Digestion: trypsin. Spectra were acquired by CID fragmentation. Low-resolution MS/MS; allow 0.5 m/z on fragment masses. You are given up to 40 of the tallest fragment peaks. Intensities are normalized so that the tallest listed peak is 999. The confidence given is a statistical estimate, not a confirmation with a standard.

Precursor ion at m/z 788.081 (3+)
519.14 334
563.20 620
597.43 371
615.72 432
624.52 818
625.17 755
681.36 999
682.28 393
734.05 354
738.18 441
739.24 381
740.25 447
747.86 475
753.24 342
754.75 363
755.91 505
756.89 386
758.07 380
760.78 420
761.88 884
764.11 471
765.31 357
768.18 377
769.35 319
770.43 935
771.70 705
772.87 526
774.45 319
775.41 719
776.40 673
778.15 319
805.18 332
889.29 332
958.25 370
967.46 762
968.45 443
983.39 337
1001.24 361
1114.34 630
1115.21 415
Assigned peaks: none made
Putative peptide: not identified